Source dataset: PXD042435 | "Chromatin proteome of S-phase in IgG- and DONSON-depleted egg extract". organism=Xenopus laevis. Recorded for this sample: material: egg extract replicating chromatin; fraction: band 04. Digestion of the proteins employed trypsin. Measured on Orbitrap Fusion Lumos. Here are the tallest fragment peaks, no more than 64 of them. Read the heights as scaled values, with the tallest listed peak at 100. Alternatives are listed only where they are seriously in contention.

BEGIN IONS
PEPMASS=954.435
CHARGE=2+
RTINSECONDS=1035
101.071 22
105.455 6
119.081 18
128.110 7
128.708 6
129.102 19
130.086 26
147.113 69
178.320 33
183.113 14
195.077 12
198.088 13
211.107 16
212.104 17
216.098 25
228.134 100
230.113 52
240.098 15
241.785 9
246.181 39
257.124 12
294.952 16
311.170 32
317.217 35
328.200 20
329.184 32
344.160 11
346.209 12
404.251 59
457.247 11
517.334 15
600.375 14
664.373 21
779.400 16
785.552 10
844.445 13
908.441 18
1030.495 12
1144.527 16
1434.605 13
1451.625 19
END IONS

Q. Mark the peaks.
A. 147.113 (y1); 246.181 (y2); 317.217 (y3); 404.251 (y4); 517.334 (y5); 664.373 (y6); 779.400 (y7); 908.441 (y8); 1451.625 (y13); 228.134 (b2); 329.184 (b3); 457.247 (b4); 129.102 (y1-H2O); 130.086 (y1-NH3); 600.375 (y6-CH4SO); 844.445 (y8-CH4SO); 1434.605 (y13-NH3); 211.107 (b2-NH3); 311.170 (b3-H2O); 198.088 (internal-NT-H2O); 212.104 (internal-TQ-H2O); 216.098 (internal-NT); 230.113 (internal-TQ); 257.124 (internal-QQ); 101.071 (Q immonium)

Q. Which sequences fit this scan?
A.
1. INTQQDNDAEDM(ox)ISAVK | 99%

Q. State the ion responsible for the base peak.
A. You are looking at b2 at m/z 228.134, which corresponds to the first 2 residues (IN), charge 1+.

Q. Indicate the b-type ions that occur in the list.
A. b2, b3 and b4.